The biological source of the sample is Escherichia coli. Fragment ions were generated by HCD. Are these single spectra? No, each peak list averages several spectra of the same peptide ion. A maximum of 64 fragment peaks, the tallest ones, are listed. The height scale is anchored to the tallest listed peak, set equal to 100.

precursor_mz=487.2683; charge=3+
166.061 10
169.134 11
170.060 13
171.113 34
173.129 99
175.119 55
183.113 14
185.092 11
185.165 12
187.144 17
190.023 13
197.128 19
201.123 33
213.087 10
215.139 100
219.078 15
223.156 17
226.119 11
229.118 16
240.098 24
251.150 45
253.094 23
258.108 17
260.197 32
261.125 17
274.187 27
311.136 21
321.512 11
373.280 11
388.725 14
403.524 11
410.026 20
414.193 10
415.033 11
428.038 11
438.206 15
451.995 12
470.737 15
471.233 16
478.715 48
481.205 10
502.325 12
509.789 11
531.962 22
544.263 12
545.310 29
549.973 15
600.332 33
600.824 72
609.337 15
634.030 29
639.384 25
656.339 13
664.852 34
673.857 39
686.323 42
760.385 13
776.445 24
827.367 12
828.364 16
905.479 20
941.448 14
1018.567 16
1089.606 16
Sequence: IEQALEHHELIK
Confidence: 99%
Modifications: none
Chemical formula: C65H106N18O20
Explained intensity: 35%
Backbone bonds with an ion: 10 of 11
From protein: RNA-binding protein YhbY (yhbY, P0AGK4)
Species: Escherichia coli
Order taken from the database: I11-K12
Identified fragments:
ion	m/z
y3++	187.144
a2	215.139
y2	260.197
y3	373.280
y6++	388.725
b8-H2O++	470.737
b8-NH3++	471.233
y4	502.325
y8++	509.789
b9++	544.263
y9++	545.310
y10-H2O++	600.332
y10++	609.337
y5	639.384
y11-H2O++	664.852
y11++	673.857
y6	776.445
y7	905.479
b8-NH3	941.448
y8	1018.567
y9	1089.606